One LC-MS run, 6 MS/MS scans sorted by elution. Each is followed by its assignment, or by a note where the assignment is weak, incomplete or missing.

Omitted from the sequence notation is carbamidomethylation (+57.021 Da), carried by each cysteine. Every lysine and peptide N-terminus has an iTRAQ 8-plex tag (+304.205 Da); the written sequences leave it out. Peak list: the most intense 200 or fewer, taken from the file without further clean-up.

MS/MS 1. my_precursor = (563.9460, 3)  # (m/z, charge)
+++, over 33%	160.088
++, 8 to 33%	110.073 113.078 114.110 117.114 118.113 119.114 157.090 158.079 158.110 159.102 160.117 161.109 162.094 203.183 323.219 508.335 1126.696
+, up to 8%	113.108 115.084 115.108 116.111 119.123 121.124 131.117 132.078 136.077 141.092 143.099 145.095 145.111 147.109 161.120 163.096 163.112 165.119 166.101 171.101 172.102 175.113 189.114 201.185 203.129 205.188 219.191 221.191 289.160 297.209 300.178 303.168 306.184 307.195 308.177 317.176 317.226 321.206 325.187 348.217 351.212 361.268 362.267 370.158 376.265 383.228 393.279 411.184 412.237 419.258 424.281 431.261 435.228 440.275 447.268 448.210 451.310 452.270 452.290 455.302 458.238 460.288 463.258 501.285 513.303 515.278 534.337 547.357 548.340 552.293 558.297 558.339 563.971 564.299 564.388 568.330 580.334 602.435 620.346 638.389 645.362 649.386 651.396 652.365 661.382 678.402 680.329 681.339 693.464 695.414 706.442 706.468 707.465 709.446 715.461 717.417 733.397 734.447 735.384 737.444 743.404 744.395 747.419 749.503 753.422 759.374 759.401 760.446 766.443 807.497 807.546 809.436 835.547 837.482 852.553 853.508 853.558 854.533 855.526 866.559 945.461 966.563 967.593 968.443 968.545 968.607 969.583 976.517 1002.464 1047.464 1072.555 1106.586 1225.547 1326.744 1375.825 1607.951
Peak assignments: -
Top hit: unidentified

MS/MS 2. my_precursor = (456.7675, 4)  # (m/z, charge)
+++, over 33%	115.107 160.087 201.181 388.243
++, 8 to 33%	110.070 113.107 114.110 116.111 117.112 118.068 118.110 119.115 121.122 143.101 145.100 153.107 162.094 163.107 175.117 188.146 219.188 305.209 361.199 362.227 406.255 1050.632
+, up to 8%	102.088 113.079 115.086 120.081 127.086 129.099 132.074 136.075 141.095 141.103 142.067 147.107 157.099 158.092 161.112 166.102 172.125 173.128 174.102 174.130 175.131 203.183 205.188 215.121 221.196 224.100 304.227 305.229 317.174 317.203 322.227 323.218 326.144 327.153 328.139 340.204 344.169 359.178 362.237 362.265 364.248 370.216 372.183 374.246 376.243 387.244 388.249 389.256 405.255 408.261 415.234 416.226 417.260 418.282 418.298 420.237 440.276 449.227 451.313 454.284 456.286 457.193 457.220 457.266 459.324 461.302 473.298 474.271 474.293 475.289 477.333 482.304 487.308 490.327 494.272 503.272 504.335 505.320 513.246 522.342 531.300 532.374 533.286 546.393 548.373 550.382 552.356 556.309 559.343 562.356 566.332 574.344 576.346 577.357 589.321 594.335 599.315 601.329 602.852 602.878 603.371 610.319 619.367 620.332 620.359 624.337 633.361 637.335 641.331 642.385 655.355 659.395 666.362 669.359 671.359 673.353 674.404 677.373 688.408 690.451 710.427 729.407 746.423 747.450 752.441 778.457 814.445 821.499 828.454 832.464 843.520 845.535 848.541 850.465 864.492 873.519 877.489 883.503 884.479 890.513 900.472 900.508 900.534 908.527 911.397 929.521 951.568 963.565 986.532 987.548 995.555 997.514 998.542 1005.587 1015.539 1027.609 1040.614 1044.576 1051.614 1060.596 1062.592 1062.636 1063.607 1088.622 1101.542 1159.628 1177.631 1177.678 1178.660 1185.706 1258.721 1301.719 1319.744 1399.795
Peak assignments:
y1 +R: 175.117
y2 +W: 361.199
y3 +L: 474.271
y5^2+ +GK: 482.304
y6 +S: 1050.632
y7^2+ +P: 574.344
y8^2+ +G: 602.852
y9 +D: 1319.744
b1 +T: 406.255
b2 +V: 505.320
b3 +D: 620.359
b4 +G: 677.373
y1-17: 158.092
y2-17: 344.169
y8-17^2+: 594.335
y9-18: 1301.719
b2-18: 487.308
b7-18: 900.472
a2: 477.333
cleaved tag: 305.209
tag reporter: 113.107
tag reporter: 114.110
tag reporter: 115.107
tag reporter: 116.111
tag reporter: 117.112
tag reporter: 118.110
tag reporter: 119.115
tag reporter: 121.122
Top hit: TVDGPSGKLWR [probable]

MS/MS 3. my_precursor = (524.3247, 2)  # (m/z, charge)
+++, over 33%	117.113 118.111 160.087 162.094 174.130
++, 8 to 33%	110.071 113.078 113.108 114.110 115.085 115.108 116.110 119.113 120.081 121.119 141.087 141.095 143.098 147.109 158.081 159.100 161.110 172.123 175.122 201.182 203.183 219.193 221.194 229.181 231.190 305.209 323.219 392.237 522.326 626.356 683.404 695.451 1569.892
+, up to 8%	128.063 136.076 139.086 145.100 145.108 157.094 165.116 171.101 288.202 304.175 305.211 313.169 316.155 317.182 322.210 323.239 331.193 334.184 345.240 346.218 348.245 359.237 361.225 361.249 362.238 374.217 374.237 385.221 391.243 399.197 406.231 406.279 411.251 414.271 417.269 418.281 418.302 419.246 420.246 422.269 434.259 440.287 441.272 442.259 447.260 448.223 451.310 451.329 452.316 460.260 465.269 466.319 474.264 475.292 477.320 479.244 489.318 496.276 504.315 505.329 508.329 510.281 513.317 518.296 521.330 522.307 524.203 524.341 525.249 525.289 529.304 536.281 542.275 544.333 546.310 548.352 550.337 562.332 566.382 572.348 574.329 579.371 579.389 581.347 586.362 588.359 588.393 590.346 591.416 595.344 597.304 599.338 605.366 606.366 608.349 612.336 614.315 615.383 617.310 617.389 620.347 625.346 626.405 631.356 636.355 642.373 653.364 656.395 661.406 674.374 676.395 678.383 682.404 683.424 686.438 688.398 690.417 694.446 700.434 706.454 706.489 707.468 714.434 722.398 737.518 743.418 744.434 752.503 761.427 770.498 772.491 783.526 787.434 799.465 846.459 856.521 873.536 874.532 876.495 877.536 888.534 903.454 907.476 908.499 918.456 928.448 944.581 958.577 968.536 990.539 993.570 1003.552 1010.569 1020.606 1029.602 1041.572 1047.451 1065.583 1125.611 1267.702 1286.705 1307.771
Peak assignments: -
Top hit: unidentified

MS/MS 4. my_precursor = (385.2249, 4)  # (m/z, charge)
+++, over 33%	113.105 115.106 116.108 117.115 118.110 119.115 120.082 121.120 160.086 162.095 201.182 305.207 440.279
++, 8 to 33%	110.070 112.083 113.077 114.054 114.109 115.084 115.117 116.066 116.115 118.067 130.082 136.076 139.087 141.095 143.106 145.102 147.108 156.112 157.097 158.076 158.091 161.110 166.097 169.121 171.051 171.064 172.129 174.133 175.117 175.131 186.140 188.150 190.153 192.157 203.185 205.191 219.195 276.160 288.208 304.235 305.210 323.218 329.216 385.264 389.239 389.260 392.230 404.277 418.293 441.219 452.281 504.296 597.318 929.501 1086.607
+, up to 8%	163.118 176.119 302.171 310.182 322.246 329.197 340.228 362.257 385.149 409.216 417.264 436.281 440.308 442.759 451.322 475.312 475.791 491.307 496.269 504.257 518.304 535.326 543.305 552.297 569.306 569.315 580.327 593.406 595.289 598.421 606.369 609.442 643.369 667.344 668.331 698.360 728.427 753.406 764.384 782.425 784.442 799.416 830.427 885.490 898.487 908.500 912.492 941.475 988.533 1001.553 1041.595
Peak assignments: -
Top hit: unknown

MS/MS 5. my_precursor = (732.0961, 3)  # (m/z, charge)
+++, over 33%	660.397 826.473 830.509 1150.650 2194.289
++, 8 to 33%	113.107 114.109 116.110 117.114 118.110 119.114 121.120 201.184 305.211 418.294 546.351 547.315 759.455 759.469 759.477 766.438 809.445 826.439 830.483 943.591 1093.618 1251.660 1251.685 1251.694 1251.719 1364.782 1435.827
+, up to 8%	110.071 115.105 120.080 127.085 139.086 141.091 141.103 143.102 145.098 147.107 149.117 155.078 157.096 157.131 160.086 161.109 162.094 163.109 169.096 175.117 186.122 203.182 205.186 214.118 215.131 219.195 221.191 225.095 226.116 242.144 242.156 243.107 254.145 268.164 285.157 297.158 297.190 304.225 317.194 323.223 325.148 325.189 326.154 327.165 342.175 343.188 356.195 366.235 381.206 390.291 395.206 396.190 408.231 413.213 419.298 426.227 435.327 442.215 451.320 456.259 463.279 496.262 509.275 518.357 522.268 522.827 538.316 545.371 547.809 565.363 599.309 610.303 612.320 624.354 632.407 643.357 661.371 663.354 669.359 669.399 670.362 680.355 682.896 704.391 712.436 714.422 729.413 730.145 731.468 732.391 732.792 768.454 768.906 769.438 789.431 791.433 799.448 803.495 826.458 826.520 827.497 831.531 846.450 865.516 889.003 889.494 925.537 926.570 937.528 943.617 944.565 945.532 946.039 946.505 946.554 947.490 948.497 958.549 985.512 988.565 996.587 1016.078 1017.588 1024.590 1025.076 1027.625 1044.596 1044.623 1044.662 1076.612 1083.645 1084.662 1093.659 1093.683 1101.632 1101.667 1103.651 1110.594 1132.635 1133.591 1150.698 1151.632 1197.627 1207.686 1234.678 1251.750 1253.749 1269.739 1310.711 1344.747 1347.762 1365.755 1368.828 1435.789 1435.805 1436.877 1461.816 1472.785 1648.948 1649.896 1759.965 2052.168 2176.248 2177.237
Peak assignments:
y1 +R: 175.117
y10: 1251.694
y11 +L: 1364.782
y11^2+: 682.896
y12 +A: 1435.827
y15 +AAA: 1648.948
b2 +QL: 546.351
b5 +AAA: 759.469
b6 +A: 830.509
b7 +L: 943.591
y3-18^2+: 186.122
y10-17: 1234.678
y11-17: 1347.762
b7-17: 926.570
b15-17^2+: 945.532
a2: 518.357
a5: 731.468
prec: 2194.289
imm. H: 110.071
cleaved tag: 305.211
tag reporter: 113.107
tag reporter: 114.109
tag reporter: 115.105
tag reporter: 116.110
tag reporter: 117.114
tag reporter: 118.110
tag reporter: 119.114
tag reporter: 121.120
b15-17^2+ isotope: 946.039
Top hit: QLAAAALRSHRPQTTLR [outside chance]; alternatively LQAAAALRSHRPQTTLR [outside chance]
The peaks leave doubt about the order of one residue pair.

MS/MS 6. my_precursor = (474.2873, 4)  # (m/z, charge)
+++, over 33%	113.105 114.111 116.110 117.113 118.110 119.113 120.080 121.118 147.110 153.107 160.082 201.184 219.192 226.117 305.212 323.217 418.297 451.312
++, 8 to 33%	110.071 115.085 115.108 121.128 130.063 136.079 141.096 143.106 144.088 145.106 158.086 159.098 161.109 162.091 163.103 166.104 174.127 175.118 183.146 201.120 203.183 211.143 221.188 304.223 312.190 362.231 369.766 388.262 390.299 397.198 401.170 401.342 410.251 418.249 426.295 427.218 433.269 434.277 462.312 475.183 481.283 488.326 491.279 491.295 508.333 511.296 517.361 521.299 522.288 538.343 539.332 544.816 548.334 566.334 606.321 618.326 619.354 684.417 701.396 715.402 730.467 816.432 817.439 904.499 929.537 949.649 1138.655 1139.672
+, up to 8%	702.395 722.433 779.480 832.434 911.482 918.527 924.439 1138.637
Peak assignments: -
Top hit: unassigned

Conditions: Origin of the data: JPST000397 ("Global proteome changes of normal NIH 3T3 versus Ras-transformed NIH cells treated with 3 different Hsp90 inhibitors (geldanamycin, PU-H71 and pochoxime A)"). Taxon: Mus musculus. Sample conditions: material: cultured fibroblast cells; time: 24 h treatment; medium: DMEM with 10% fetal bovine serum; mixed in run: normal NIH-3T3 and Ras-transformed NIH-3T3 cells treated with vehicle (DMSO), geldanamycin, PU-H71 or pochoxime A. Peptides were generated by digestion with trypsin. The mass spectrometer was TripleTOF 5600.